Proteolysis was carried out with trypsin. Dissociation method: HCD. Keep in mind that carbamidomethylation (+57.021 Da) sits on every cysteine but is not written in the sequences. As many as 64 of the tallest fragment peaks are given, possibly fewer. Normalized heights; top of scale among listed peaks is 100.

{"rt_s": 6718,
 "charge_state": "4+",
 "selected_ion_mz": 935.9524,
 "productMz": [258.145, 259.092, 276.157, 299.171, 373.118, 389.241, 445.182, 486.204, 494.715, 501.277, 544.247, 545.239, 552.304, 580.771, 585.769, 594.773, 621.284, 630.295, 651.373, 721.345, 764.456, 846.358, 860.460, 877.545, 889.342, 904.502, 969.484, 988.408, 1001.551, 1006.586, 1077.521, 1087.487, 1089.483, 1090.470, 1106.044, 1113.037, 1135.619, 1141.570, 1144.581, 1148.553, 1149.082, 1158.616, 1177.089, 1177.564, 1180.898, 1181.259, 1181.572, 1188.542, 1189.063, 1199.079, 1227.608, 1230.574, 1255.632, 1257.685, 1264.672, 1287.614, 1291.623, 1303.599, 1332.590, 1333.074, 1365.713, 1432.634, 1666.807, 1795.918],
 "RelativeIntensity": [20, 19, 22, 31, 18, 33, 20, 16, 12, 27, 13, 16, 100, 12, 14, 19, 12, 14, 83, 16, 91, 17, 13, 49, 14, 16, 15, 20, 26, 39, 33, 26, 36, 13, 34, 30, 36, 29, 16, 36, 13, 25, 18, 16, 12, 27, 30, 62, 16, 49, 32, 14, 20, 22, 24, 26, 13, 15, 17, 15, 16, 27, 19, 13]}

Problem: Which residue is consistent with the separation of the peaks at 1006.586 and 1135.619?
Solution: They sit 129.033 apart, and that matches glutamate (E) (residue mass 129.043).

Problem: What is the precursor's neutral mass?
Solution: The expression (m/z − 1.00728) × 4 evaluates to 3739.780 Da.

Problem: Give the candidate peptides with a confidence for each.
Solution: SLPCDICKDVVTAAGDMLKDN[+0.9840]ATEEEILVYLEK
Conf.: firm

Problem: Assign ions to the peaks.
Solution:
258.145,y2-H2O
259.092,int EE
276.157,y2
373.118,int PCD
389.241,y3
486.204,int LPCD
545.239,b9(2+)
552.304,y4
585.769,b10-H2O(2+)
594.773,b10(2+)
651.373,y5
721.345,b13-H2O(2+)
764.456,y6
846.358,b7
877.545,y7
1006.586,y8
1077.521,y18(2+)
1089.483,b9
1106.044,y19(2+)
1135.619,y9
1141.570,y20(2+)
1148.553,y30(3+)
1177.089,y21(2+)
1180.898,y31(3+)
1188.542,b10
1227.608,y22(2+)
1230.574,b23-NH3(2+)
1264.672,y10
1287.614,b11
1303.599,b24(2+)
1365.713,y11
1432.634,b26(2+)
1666.807,y14